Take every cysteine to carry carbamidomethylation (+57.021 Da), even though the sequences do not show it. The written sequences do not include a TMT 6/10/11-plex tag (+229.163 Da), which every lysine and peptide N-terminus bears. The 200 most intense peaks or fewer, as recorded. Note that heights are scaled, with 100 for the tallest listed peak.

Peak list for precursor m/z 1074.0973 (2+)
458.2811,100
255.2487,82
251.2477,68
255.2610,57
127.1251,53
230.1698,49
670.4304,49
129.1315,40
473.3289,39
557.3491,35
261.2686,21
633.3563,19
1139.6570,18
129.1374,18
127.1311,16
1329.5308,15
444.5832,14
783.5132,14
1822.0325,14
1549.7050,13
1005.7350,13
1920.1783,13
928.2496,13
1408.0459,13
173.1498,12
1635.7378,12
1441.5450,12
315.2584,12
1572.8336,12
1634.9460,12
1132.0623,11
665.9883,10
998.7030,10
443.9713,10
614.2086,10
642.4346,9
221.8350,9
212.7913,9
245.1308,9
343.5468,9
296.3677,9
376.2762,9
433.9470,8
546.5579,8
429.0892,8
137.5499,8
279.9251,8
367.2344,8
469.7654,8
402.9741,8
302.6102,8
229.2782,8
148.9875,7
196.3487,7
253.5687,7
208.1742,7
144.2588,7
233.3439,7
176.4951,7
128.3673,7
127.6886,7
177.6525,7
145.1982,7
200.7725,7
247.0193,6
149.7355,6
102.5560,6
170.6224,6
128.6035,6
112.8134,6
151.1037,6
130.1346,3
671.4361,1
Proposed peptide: LDVLINNAGIMMCPK (99%)
Molecular formula: C88[13C]8H165N21[15N]2O25S3 | Precursor mass error: +3.8 ppm | Observed mass: 2146.180 Da
What each peak is:
ion	m/z
b2	458.2811
reporter ion	127.1251
whole tag	230.1698
b4	670.4304
reporter ion	129.1315
y2	473.3289
b3	557.3491
y3	633.3563
b9	1139.6570
reporter ion	129.1374
reporter ion	127.1311
b5	783.5132
a1	315.2584
a4	642.4346
y1	376.2762
reporter ion	130.1346
b4 13C	671.4361

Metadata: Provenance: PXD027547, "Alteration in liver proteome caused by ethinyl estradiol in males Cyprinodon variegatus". Taxon: Cyprinodon variegatus. Proteins were subjected to digestion with trypsin. Spectrometer: LTQ Orbitrap Elite.